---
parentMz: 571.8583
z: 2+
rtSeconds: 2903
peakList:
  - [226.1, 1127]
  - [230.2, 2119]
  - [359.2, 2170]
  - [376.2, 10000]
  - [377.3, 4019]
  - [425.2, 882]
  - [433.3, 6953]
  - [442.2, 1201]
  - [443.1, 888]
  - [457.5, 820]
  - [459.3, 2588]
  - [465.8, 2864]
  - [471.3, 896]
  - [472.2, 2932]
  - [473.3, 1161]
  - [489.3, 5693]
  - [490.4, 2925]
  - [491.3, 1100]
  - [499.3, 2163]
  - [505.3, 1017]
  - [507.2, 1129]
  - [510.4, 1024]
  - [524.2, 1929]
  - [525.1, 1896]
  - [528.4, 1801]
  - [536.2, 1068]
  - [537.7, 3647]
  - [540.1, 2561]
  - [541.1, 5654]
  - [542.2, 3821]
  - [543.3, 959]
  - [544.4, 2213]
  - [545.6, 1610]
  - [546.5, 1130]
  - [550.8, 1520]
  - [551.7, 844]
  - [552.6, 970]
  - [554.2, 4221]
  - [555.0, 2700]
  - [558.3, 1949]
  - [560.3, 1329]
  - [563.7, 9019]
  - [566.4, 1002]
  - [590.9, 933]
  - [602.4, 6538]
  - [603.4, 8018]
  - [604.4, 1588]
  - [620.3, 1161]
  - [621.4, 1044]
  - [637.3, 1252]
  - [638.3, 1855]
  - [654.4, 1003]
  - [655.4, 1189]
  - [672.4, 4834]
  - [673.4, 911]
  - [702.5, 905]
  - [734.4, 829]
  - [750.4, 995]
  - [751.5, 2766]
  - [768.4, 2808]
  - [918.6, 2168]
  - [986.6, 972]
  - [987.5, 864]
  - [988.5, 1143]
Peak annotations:
y1-NH3: 359.2
y1: 376.2
b4-NH3: 425.2
b4: 442.2
y2-H2O: 471.3
y2: 489.3
b5-NH3: 524.2
b5: 541.1
precursor-NH3(2+): 563.7
y3: 602.4
b6-NH3: 637.3
b6: 654.4
b7-NH3: 750.4
Shortlist:
1. VNNNVLIK[+229.1629] | 99%
Modified residues: a TMT 6/10/11-plex tag on K8 | Calculated mass: 1141.7022 Da | Matched intensity: 31% | Backbone bonds with an ion: 4 of 7 | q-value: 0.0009 | Protein match: Lysophospholipase D GDPD1 (GDPD1, Q8N9F7)

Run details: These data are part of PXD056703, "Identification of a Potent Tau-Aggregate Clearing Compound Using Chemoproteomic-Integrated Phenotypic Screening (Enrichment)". organism=Homo sapiens. Recorded for this sample: strain: SH-SY5Y; material: cell lysate; extract: streptavidin enrichment of probe-labelled proteins. Digestion enzyme: trypsin. Peptides were fragmented with CID and the spectra were recorded on Orbitrap Fusion Lumos. Fragment masses are of low resolution, good to about 0.5 m/z.